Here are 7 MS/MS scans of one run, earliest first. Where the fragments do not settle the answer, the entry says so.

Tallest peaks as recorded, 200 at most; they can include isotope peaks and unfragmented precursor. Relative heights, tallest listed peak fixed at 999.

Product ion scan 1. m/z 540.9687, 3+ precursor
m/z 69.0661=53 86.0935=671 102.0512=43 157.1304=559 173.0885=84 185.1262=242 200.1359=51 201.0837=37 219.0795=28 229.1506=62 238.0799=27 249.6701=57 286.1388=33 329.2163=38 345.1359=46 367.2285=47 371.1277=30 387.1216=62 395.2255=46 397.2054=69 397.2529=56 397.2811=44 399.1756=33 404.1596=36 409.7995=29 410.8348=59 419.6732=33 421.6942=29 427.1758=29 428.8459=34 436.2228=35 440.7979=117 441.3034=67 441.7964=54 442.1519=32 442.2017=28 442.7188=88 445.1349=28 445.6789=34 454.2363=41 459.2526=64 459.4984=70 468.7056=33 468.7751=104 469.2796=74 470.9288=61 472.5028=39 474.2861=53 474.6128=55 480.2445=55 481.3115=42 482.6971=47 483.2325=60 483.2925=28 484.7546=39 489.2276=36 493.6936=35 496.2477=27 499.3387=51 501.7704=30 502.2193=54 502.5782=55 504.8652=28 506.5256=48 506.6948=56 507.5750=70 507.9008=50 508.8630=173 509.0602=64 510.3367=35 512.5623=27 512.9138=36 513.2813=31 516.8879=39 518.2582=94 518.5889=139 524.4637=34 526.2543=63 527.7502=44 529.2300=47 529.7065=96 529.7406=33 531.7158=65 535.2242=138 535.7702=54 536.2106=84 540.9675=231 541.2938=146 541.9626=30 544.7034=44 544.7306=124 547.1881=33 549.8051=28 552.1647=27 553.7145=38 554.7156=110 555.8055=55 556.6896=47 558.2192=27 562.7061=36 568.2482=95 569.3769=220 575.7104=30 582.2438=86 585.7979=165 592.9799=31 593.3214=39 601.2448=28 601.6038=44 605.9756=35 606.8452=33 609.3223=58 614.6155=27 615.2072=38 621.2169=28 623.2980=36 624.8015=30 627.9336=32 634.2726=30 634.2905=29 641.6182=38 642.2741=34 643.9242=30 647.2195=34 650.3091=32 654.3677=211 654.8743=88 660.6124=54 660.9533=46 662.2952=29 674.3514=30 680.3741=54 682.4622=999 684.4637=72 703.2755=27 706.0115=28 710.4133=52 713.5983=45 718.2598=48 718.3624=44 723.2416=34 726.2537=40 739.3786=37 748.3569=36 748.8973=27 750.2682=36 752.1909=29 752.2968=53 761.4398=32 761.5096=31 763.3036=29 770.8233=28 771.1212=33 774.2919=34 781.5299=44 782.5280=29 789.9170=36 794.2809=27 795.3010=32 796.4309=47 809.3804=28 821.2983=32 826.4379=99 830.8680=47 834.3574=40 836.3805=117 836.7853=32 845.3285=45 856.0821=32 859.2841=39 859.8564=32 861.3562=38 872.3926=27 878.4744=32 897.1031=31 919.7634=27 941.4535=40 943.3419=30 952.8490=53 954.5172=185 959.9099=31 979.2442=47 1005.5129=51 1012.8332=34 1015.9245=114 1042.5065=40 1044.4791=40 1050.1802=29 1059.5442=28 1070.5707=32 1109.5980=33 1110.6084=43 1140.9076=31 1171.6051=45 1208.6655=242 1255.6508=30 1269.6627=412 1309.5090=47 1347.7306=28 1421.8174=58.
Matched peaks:
397.2529  y3 +LHK
510.3367  y4 +I
1109.5980  y9
1208.6655  y10 +V
654.3677  y11 2+ +V
201.0837  b2 +EA
395.2255  b4-H2O
609.3223  b6-NH3
540.9675  parent 3+
86.0935  L/I immonium
654.8743  y11 2+ isotope
1110.6084  y9 isotope
Leading candidate: EAIVVNDEQIILHK, probability 0.60

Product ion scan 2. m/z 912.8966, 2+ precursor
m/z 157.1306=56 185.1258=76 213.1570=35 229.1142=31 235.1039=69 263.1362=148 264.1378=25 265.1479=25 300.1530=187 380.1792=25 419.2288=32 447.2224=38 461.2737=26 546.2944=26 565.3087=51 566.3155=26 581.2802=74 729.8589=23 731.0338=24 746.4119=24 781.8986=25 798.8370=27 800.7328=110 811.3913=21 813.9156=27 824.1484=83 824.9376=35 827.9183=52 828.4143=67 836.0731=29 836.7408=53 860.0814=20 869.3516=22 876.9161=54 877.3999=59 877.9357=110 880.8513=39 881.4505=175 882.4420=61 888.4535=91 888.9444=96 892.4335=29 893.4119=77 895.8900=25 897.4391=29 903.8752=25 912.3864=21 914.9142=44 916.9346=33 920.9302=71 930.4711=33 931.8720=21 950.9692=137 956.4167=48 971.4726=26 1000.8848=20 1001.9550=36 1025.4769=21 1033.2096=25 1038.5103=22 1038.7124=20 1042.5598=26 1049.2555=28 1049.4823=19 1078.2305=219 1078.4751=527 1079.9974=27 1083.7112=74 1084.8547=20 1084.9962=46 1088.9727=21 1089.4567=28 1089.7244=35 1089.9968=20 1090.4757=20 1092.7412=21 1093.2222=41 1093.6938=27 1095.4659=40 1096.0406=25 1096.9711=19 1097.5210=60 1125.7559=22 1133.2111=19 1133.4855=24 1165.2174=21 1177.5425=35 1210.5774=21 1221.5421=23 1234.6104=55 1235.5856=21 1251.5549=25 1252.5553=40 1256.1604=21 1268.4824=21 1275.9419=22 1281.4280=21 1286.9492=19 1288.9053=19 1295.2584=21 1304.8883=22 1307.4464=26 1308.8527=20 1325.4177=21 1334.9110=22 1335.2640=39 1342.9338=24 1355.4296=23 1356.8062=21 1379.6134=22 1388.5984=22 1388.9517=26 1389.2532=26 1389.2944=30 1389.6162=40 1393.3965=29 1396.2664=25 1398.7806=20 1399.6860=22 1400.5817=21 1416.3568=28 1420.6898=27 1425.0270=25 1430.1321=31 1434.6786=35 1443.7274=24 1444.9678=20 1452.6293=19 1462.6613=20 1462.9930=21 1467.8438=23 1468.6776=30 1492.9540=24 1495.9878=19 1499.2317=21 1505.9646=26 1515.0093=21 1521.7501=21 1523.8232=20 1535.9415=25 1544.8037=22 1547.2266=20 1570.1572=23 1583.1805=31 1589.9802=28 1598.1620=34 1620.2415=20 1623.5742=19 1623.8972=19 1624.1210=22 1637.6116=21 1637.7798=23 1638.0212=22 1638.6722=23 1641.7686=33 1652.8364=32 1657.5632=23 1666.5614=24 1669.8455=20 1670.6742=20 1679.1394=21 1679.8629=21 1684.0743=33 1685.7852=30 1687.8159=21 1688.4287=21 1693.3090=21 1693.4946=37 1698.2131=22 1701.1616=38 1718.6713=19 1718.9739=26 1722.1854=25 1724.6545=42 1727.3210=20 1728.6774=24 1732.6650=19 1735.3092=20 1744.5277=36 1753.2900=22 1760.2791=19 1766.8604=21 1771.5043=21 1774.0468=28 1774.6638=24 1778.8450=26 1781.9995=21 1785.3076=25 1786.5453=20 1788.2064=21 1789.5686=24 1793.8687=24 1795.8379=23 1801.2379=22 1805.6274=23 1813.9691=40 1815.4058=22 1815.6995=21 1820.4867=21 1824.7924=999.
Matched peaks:
1095.4659  y9
1251.5549  y11 +GV
798.8370  y14 2+ +TDE
229.1142  b2 +VE
877.3999  b8
903.8752  parent-H2O 2+
1824.7924  parent
Leading candidate: VETDEGVFEEEMDAPK, probability 0.90
Theoretical neutral mass: 1823.7771 Da | Precursor mass error: +0.8 ppm | Share of listed intensity explained: 15%

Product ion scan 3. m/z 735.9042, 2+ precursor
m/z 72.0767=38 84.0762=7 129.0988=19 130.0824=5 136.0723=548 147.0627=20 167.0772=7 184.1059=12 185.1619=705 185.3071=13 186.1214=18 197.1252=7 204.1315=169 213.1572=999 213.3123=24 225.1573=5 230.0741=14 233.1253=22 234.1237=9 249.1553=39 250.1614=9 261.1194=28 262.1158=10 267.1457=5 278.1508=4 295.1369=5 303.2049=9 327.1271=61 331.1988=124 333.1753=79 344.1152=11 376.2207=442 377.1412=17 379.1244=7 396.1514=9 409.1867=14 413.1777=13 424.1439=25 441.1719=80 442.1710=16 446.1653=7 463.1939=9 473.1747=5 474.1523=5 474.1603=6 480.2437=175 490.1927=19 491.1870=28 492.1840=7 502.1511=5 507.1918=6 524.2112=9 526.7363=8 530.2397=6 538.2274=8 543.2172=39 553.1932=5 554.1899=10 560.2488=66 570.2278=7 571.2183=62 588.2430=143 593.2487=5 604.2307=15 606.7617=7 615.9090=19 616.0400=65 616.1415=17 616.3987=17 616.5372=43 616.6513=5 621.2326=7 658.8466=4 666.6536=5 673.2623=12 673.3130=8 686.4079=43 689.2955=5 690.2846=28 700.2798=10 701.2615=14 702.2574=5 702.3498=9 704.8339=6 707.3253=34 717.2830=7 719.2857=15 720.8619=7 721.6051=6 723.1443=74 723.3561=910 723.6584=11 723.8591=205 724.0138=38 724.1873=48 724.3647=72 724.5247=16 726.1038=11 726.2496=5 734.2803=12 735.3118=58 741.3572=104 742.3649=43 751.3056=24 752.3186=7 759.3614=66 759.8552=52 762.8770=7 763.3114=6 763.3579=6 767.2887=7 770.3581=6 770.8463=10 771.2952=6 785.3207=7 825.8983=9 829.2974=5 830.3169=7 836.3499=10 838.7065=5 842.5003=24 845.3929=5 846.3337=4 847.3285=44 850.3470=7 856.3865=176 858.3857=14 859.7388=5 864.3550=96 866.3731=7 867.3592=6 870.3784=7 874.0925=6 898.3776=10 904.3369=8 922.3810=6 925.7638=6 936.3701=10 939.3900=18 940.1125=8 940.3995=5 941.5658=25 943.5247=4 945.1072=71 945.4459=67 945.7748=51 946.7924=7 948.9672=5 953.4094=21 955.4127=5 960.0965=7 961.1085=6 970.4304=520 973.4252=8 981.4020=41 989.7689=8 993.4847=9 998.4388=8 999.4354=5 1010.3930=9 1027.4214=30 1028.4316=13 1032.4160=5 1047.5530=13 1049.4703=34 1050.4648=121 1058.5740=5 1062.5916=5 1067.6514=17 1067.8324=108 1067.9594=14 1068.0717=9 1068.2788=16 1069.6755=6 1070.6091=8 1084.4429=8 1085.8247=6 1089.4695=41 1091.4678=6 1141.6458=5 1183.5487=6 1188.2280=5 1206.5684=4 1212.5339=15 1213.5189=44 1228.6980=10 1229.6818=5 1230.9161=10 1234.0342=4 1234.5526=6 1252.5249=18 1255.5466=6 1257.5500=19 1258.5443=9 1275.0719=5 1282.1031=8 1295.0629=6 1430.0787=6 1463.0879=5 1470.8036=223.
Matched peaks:
686.4079  y6
842.5003  y8 +GV
941.5658  y9 +V
1070.6091  y10 +E
1141.6458  y11 +A
1228.6980  y12 +S
530.2397  b5
993.4847  b10-H2O
1470.8036  parent
Leading candidate: ELSAEVGVPESIIK, probability 0.60

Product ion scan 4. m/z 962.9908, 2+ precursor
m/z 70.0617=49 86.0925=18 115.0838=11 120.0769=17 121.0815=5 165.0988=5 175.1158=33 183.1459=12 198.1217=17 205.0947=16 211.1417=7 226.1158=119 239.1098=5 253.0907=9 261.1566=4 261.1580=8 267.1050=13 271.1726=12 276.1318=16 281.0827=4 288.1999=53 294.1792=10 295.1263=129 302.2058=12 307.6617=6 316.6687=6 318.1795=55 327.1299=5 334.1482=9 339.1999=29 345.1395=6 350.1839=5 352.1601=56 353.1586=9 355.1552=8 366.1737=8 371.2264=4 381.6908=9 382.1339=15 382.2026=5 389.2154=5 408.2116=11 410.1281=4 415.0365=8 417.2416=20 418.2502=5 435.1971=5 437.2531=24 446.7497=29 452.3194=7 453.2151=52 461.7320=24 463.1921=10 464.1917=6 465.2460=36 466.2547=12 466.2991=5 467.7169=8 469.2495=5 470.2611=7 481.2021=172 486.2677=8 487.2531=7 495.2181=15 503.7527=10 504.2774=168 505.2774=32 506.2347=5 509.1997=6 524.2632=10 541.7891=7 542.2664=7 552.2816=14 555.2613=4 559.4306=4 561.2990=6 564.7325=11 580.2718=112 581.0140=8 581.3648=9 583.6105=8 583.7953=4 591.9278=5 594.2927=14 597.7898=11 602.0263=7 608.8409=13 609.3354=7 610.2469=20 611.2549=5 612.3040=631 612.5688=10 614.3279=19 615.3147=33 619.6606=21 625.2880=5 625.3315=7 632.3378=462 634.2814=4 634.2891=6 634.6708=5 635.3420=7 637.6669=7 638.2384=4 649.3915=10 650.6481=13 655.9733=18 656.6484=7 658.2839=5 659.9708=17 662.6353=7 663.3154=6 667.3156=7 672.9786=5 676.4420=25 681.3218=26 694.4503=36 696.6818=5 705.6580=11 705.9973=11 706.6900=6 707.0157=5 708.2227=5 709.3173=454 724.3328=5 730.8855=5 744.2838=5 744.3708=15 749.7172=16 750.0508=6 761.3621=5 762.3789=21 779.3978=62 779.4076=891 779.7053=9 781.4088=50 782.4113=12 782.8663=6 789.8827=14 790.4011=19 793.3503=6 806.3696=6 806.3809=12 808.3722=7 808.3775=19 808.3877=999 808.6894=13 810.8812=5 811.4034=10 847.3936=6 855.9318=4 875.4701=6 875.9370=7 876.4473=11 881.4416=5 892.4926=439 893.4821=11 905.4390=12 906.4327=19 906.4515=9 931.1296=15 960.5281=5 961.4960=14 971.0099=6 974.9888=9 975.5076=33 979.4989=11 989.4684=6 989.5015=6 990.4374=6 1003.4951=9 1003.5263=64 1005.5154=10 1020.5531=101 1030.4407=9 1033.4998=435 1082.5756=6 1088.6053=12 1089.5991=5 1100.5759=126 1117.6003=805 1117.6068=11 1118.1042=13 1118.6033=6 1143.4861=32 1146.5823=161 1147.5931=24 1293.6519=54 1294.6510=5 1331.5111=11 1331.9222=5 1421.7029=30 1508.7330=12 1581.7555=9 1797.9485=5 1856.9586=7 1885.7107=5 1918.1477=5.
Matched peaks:
175.1158  y1 +R
288.1999  y2 +L
417.2416  y3 +E
504.2774  y4 +S
632.3378  y5 +Q
779.4076  y6 +F
892.4926  y7 +I
1020.5531  y8 +Q
1117.6003  y9 +P
608.8409  y10 2+ +V
855.9318  y14 2+
352.1601  b3 +VDH
481.2021  b4 +E
580.2718  b5 +V
709.3173  b6 +E
808.3877  b7 +V
905.4390  b8 +P
453.2151  b8 2+
1033.4998  b9 +Q
1146.5823  b10 +I
1293.6519  b11 +F
1421.7029  b12 +Q
1508.7330  b13 +S
875.9370  b15 2+ +EL
271.1726  y2-NH3
486.2677  y4-H2O
487.2531  y4-NH3
614.3279  y5-H2O
615.3147  y5-NH3
762.3789  y6-NH3
875.4701  y7-NH3
1003.5263  y8-NH3
1100.5759  y9-NH3
334.1482  b3-H2O
463.1921  b4-H2O
810.8812  b14-NH3 2+
552.2816  a5
681.3218  a6
261.1580  internal IF
327.1299  internal QSE-H2O
345.1395  internal QSE
382.1339  internal DHE
495.2181  internal HEVE
505.2774  y4 isotope
1118.6033  y9 isotope
1147.5931  b10 isotope
1294.6510  b11 isotope
Leading candidate: VDHEVEVPQIFQSELR, probability 0.99
Theoretical neutral mass: 1923.9690 Da | Precursor mass error: -1.0 ppm | Share of listed intensity explained: 70%

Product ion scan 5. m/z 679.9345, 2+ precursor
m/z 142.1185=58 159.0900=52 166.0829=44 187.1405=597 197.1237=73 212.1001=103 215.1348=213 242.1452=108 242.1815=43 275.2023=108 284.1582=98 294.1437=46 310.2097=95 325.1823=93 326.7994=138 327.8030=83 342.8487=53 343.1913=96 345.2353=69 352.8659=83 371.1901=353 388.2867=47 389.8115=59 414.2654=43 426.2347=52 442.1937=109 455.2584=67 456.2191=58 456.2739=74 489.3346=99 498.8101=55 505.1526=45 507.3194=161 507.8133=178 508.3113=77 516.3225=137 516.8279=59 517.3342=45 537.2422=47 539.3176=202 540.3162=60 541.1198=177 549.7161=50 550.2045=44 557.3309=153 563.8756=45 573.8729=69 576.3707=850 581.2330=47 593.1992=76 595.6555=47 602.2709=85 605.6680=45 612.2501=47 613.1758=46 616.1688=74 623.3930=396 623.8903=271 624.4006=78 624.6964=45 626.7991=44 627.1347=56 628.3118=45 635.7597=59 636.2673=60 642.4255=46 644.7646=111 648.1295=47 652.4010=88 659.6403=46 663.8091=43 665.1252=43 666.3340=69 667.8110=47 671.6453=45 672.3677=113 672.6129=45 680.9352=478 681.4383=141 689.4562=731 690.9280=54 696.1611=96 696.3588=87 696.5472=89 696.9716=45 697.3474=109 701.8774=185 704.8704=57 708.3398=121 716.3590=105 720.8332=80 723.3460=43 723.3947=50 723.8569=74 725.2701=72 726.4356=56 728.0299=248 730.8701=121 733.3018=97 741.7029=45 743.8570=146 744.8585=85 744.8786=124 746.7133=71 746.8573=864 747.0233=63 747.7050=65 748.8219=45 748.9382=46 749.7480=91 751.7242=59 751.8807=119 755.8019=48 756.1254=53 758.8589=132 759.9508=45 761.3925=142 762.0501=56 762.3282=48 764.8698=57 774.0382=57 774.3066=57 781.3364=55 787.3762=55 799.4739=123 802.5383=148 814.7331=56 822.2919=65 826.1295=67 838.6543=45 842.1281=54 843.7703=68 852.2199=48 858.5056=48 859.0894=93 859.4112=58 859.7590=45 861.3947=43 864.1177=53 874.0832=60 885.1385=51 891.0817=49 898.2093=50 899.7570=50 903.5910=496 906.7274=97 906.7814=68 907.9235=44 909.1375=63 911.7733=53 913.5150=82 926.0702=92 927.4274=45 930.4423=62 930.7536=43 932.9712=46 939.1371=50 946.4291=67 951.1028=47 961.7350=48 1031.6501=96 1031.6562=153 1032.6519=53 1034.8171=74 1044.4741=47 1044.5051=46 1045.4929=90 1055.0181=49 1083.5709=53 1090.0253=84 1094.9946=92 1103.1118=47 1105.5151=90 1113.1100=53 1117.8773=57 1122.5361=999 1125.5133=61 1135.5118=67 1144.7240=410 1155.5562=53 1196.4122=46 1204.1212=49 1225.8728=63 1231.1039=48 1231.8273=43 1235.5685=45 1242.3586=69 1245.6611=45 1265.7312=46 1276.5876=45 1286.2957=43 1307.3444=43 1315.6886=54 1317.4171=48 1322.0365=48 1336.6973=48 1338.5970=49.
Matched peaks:
275.2023  y2 +KK
388.2867  y3 +L
489.3346  y4 +T
576.3707  y5 +S
689.4562  y6 +I
345.2353  y6 2+
802.5383  y7 +I
903.5910  y8 +T
1031.6501  y9 +Q
516.3225  y9 2+
1144.7240  y10 +I
623.3930  y11 2+ +T
215.1348  b2 +LT
456.2739  b4 +IQ
557.3309  b5 +T
507.3194  y9-H2O 2+
507.8133  y9-NH3 2+
310.2097  b3-H2O
539.3176  b5-H2O
652.4010  b6-H2O
187.1405  a2
508.3113  y9-NH3 2+ isotope
516.8279  y9 2+ isotope
517.3342  y9 2+ 2nd isotope
540.3162  b5-H2O isotope
623.8903  y11 2+ isotope
1032.6519  y9 isotope
Leading candidate: LTIQTIISTLKK, probability 0.99
Theoretical neutral mass: 1357.8545 Da | Precursor mass error: -0.0 ppm | Share of listed intensity explained: 30%

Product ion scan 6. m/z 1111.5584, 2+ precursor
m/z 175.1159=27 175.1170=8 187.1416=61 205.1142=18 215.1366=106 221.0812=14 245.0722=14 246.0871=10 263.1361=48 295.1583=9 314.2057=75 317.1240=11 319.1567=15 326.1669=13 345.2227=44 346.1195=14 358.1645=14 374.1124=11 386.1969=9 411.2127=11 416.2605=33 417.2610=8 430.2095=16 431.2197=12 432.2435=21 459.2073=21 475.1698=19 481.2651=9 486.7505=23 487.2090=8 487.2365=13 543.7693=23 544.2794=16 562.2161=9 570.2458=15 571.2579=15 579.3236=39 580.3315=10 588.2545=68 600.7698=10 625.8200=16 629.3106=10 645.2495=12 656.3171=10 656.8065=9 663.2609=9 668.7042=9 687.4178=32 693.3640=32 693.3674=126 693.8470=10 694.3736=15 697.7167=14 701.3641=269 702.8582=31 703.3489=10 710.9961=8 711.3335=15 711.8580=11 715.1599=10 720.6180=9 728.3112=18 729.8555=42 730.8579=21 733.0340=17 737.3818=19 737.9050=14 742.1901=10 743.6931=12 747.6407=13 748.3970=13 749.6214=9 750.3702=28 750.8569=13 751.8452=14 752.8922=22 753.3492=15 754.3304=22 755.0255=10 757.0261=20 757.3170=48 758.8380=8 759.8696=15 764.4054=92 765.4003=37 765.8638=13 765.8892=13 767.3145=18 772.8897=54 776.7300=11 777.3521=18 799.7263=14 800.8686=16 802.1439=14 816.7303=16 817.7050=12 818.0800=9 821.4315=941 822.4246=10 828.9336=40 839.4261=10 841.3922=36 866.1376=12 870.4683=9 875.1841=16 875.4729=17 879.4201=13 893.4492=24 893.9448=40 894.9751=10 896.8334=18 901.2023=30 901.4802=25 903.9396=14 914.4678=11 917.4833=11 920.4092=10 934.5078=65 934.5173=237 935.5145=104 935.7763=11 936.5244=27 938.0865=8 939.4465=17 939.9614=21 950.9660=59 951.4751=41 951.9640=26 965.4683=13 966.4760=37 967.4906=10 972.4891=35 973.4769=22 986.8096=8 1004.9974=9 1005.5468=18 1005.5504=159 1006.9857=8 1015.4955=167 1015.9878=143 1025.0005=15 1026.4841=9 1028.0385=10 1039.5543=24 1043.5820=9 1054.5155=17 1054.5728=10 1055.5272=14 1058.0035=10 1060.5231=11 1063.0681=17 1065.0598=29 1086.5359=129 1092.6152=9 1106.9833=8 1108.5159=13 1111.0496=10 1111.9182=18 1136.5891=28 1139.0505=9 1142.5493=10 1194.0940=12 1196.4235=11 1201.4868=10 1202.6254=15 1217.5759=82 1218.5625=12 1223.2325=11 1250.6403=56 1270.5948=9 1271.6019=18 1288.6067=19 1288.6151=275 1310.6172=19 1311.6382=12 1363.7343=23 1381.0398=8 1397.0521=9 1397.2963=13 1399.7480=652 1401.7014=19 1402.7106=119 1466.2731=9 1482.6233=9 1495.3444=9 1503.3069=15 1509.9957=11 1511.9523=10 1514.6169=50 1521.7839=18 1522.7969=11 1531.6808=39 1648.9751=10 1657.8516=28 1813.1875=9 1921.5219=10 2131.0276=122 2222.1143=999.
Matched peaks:
175.1159  y1 +R
345.2227  y3 +GI
416.2605  y4 +A
579.3236  y5 +Y
693.3674  y6 +N
764.4054  y7 +A
821.4315  y8 +G
934.5078  y9 +I
1005.5468  y10 +A
1136.5891  y11 +M
1250.6403  y12 +N
625.8200  y12 2+
1363.7343  y13 +I
1521.7839  y15 +SA
939.9614  y18 2+ +DEI
215.1366  b2 +IT
459.2073  b4 +ED
588.2545  b5 +E
972.4891  b9
1086.5359  b10 +N
1217.5759  b11 +M
1288.6067  b12 +A
1401.7014  b13 +I
917.4833  y9-NH3
752.8922  y15-NH3 2+
326.1669  b3-H2O
570.2458  b5-H2O
841.3922  b8-H2O
1270.5948  b12-H2O
1271.6019  b12-NH3
187.1416  a2
2222.1143  parent
430.2095  internal AINM
475.1698  internal TEDE
417.2610  y4 isotope
580.3315  y5 isotope
694.3736  y6 isotope
1522.7969  y15 isotope
Leading candidate: ITEDEISAINMAIGANYAGIR, probability 0.99
Theoretical neutral mass: 2221.1049 Da | Precursor mass error: -1.2 ppm | Share of listed intensity explained: 41%

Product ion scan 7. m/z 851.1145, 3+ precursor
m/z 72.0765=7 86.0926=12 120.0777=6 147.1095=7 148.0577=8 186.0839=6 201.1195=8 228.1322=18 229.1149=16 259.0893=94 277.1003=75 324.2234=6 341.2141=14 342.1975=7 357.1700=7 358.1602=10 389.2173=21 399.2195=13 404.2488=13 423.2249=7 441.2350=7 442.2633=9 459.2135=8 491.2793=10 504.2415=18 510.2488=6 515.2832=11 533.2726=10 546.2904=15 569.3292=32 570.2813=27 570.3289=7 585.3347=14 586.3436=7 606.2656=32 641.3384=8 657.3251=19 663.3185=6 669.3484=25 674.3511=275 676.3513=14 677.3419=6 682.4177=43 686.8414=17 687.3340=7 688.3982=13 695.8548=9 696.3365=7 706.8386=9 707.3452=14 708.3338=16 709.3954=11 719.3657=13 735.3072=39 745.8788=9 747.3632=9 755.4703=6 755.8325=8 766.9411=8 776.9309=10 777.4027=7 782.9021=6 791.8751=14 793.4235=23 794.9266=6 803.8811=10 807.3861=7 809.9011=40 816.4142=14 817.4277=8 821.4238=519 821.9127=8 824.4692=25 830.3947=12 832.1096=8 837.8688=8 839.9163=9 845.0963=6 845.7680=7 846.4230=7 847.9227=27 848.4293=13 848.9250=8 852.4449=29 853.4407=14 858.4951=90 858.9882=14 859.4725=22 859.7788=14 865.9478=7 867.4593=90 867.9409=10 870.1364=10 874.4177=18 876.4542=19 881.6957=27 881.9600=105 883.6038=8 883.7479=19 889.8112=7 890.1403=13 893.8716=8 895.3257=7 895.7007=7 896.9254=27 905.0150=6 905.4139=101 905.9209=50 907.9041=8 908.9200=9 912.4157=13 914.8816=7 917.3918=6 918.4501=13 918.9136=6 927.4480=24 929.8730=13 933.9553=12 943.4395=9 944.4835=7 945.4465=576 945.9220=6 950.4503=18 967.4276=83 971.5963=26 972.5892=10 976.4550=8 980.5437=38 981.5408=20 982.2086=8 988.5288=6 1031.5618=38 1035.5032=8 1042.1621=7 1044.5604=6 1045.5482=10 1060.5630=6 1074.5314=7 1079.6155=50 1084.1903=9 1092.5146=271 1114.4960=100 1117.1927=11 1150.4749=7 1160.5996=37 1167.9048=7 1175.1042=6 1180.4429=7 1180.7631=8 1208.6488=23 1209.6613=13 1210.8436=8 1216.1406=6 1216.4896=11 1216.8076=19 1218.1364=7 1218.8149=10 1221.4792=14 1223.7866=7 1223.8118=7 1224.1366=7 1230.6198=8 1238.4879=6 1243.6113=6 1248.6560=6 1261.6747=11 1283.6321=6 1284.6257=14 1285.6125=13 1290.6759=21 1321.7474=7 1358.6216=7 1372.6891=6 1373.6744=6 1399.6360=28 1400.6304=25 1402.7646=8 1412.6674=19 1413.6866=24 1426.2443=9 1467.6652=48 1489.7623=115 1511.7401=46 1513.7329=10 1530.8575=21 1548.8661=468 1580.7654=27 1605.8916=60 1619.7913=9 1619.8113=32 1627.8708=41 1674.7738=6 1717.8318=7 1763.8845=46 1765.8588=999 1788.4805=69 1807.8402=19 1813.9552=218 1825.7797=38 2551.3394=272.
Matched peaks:
404.2488  y4
688.3982  y7 +NAV
858.4951  y9 +GI
971.5963  y10 +L
186.0839  b2 +AN
1467.6652  b13
1580.7654  b14 +I
1074.5314  b20 2+
821.4238  y16-NH3 2+
1175.1042  y22-NH3 2+
988.5288  b9-H2O
1045.5482  b10-H2O
845.0963  parent-H2O 3+
2551.3394  parent
Leading candidate: ANIWALHSIGC(cam)DEILGINAVGSLK, probability 0.60

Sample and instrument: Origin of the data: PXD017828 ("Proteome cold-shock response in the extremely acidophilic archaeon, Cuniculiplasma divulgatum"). Origin (species): Cuniculiplasma divulgatum. Recorded for this sample: strain: S5 (JCM 30642T); material: cells; medium: modified DSMZ medium 88. Protease for the digest: trypsin.